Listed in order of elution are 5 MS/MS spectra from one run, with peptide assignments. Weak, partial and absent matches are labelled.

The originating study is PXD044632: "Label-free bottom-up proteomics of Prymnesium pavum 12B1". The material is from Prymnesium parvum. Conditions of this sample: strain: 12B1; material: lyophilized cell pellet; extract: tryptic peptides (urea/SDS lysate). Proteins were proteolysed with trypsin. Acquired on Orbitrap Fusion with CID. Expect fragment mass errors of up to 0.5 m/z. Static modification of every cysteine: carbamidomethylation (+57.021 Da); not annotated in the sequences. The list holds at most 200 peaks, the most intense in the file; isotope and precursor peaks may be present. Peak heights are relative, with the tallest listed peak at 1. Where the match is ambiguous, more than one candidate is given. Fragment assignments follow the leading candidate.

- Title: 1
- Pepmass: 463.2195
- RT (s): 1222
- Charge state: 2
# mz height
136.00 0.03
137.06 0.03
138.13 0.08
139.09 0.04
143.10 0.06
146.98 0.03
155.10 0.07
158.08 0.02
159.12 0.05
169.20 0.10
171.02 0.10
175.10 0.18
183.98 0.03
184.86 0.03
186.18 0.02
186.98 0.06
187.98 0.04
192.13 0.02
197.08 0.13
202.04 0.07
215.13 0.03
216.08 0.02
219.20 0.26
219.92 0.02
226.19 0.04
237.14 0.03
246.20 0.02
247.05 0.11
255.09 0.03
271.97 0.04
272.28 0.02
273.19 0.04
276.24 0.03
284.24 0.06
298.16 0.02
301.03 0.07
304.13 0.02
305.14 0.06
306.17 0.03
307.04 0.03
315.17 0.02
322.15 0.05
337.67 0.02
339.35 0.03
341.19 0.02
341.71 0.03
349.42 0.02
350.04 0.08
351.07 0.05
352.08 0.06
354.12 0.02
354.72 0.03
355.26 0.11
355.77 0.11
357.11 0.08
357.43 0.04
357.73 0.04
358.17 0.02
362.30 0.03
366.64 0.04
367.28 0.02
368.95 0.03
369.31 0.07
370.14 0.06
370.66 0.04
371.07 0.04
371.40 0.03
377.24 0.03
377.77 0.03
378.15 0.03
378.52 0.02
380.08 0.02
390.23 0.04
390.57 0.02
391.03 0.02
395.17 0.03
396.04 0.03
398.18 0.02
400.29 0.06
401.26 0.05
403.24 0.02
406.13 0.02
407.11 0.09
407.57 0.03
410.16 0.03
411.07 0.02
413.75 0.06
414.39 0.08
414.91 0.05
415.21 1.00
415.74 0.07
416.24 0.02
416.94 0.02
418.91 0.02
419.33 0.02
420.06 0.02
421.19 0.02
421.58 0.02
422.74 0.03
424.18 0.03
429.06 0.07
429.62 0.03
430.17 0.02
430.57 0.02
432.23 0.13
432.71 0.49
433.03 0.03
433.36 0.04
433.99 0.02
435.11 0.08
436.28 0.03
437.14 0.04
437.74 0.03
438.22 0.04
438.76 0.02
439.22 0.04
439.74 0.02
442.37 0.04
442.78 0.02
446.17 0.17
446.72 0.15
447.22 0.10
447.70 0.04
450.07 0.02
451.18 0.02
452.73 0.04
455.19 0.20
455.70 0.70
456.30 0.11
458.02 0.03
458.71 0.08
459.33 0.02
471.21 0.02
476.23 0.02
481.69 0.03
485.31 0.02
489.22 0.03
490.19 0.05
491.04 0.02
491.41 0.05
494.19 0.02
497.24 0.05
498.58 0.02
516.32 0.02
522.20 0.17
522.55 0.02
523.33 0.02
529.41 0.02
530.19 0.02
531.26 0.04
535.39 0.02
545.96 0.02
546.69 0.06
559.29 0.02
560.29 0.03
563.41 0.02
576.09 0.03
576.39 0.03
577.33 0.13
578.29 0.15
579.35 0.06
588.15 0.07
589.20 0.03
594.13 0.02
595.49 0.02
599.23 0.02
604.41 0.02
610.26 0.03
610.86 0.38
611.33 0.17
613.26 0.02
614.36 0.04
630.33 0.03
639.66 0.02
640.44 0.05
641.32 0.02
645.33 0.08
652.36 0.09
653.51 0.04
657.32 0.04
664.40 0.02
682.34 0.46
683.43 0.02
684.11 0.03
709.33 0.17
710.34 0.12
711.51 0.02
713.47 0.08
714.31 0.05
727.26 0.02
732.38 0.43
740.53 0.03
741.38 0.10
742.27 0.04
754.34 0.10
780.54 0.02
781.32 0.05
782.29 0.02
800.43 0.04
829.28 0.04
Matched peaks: -
Top candidate: not identified

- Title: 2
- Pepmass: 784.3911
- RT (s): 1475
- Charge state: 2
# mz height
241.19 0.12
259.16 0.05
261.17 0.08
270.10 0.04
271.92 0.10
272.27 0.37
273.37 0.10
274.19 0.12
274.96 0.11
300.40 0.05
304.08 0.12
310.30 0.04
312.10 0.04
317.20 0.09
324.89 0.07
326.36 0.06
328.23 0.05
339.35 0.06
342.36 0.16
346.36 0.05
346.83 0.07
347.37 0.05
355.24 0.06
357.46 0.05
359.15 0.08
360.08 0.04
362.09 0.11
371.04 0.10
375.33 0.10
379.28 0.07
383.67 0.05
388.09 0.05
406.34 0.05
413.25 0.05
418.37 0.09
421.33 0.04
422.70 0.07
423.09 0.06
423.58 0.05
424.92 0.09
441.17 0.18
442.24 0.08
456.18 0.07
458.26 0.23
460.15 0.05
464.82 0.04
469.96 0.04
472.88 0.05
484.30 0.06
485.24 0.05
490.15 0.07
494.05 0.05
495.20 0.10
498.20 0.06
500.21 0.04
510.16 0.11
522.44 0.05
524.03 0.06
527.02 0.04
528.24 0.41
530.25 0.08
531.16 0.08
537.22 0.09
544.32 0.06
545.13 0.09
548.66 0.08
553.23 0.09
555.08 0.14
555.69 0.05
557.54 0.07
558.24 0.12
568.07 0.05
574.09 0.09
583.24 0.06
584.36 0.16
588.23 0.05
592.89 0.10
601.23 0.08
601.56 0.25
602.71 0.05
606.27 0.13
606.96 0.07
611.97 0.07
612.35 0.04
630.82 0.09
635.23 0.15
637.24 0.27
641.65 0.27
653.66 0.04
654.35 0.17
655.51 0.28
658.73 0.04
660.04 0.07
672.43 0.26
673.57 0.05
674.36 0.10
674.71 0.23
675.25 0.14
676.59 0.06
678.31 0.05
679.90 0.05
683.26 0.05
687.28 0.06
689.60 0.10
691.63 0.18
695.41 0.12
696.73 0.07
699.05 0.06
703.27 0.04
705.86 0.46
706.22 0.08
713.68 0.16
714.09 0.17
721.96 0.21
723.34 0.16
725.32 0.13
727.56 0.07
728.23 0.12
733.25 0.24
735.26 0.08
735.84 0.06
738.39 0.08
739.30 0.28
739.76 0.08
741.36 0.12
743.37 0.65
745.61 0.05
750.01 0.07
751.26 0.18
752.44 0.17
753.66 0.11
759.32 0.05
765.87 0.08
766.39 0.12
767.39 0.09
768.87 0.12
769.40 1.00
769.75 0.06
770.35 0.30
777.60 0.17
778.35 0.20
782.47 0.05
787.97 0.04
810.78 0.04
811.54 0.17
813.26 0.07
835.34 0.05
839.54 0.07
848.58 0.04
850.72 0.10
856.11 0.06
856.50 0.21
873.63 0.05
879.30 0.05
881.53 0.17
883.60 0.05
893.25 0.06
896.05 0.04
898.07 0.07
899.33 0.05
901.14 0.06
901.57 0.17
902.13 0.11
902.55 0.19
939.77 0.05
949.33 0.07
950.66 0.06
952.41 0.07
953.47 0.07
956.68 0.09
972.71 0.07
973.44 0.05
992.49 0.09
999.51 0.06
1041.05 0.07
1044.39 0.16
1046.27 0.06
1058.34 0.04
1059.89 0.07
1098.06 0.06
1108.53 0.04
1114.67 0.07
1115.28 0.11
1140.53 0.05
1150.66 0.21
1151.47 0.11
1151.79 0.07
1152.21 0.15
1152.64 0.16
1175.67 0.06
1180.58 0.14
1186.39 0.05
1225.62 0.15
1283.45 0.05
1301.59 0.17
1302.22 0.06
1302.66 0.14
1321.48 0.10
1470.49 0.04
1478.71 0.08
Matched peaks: -
Top candidate: unknown

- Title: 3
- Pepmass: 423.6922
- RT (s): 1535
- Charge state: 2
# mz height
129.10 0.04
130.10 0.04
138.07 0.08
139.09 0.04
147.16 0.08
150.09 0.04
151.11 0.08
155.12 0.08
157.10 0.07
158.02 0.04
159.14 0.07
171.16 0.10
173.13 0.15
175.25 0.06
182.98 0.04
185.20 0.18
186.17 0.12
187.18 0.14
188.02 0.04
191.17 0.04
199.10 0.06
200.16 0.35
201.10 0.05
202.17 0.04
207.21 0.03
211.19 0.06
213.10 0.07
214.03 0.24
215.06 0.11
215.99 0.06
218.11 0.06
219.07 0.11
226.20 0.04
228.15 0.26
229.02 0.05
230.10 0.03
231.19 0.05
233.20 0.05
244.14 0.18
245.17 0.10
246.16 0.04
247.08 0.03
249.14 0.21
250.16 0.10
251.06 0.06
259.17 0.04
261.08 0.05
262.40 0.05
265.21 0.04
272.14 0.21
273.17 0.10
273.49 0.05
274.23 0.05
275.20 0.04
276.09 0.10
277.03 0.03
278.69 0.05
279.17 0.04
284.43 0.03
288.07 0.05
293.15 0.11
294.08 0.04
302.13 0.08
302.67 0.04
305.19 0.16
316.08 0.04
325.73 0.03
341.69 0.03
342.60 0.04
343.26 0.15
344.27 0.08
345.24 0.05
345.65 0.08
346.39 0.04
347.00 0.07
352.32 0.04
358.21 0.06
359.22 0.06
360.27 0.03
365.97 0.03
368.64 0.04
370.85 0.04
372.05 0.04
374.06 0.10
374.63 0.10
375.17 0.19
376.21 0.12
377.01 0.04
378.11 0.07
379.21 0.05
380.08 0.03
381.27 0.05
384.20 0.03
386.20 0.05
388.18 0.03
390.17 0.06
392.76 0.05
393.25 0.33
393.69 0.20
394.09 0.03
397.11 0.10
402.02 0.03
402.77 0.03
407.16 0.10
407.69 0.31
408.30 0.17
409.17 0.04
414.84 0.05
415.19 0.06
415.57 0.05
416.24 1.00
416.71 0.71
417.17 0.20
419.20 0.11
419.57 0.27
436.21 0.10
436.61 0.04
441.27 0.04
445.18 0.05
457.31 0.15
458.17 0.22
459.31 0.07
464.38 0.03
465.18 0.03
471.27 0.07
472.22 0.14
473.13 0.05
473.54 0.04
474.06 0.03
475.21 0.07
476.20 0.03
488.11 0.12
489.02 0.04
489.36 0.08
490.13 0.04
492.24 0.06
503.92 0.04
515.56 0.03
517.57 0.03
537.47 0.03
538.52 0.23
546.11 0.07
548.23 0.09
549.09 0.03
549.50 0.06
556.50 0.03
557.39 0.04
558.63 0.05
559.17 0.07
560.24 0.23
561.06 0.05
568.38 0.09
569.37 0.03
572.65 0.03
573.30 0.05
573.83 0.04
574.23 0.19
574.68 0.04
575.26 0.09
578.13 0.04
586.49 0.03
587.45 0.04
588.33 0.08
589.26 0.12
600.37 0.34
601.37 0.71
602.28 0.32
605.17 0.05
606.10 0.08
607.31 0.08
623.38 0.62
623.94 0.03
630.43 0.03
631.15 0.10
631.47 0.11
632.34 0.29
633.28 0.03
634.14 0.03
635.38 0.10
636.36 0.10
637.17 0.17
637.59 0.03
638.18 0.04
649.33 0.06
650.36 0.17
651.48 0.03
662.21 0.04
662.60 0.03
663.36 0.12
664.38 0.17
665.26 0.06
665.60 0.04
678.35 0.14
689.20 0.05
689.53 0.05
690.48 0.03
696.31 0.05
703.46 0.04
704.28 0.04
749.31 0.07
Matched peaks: -
Top candidate: no peptide assigned

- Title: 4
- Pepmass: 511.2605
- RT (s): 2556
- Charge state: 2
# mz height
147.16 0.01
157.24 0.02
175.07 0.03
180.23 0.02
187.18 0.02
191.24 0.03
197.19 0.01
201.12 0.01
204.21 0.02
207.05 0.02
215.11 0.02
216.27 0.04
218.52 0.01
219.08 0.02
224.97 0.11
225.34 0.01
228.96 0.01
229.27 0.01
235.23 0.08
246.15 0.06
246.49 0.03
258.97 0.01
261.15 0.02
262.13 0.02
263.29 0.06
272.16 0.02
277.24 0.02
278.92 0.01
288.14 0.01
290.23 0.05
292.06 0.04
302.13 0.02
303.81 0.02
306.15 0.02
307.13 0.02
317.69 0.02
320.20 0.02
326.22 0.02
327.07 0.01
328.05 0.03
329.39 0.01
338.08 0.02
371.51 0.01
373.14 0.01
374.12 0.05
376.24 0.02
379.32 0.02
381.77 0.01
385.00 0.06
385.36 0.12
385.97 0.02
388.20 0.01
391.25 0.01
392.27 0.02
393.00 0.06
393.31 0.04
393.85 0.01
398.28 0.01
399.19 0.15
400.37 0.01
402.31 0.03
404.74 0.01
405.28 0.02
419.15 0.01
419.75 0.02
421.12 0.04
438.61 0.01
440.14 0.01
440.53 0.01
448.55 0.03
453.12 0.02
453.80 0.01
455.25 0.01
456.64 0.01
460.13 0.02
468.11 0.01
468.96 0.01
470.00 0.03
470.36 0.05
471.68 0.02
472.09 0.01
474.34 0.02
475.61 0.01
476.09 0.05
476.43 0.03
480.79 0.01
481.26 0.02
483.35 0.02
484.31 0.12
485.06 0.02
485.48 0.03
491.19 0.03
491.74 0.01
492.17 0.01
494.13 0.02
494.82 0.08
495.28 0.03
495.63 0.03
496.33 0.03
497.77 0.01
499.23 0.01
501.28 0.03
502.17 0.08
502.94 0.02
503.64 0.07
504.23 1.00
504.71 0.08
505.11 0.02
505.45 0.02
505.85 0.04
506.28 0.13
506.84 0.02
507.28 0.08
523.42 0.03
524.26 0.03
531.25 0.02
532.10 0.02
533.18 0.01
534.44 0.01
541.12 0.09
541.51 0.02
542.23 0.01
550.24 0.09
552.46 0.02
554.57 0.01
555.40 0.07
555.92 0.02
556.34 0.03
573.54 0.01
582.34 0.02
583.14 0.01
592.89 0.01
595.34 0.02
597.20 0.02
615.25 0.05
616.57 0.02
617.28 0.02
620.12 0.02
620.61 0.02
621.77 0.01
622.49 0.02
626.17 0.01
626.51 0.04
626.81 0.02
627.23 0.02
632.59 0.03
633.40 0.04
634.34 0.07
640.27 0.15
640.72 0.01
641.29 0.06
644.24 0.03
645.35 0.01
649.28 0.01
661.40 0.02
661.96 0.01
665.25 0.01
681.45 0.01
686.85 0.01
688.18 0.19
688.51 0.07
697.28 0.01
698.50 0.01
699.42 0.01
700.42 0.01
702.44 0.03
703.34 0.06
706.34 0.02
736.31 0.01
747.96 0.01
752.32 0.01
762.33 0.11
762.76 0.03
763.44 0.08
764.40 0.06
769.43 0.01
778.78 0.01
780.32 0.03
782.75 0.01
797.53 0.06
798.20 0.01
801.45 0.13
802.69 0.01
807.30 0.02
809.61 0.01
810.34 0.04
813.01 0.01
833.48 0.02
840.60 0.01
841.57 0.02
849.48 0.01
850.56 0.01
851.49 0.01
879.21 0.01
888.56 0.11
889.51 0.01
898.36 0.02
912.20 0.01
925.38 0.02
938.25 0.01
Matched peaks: -
Top candidate: unidentified

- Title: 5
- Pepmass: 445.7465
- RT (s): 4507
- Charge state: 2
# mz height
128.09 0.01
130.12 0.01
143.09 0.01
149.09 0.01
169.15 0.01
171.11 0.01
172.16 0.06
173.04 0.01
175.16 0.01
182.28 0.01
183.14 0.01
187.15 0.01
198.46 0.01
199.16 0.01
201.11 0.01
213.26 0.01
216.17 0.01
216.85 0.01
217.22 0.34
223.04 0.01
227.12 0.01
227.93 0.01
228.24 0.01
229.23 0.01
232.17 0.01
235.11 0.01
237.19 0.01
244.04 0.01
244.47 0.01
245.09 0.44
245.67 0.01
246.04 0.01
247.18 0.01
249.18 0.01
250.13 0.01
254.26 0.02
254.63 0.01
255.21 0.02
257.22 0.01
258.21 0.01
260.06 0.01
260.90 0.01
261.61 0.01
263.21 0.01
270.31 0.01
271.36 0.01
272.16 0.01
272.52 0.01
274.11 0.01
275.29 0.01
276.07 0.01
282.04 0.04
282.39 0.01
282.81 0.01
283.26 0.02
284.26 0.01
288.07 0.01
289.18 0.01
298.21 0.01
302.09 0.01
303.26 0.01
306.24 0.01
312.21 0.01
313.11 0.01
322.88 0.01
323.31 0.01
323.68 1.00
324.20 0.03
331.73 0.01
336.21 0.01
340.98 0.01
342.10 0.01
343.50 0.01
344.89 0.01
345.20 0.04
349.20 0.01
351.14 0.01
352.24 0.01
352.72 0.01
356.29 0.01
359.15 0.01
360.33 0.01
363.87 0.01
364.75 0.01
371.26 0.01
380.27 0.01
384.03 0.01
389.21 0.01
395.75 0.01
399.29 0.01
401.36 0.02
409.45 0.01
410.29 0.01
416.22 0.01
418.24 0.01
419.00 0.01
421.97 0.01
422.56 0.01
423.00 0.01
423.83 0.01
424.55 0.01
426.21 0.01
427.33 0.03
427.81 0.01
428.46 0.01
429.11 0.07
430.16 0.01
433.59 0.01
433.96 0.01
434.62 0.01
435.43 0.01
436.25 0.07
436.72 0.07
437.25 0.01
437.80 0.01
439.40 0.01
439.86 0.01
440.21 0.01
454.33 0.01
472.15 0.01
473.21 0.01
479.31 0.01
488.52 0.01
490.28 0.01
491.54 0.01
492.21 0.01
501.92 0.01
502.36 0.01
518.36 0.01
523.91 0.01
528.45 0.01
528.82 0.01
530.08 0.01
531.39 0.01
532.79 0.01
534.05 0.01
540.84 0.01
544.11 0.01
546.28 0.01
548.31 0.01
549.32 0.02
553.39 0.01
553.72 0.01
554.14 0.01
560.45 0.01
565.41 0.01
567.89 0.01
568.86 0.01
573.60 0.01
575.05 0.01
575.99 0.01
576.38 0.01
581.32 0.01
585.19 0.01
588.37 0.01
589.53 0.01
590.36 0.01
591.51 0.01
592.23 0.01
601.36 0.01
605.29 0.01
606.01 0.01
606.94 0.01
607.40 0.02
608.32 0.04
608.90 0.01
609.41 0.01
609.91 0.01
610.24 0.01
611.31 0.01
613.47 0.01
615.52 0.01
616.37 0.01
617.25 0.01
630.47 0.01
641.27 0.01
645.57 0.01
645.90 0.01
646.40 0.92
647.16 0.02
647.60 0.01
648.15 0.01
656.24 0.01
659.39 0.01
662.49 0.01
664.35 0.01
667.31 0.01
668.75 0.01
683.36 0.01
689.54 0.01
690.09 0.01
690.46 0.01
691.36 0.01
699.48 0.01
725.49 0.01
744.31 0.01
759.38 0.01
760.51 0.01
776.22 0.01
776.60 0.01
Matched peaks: 345.20: y3 | 549.32: y5 | 646.40: y6 | 323.68: y6^2+ | 245.09: b2 | 324.20: b3-18 | 217.22: a2 | 436.72: p-18^2+
Top candidate: MLPGFIGR 0.90
Intensity explained: 69%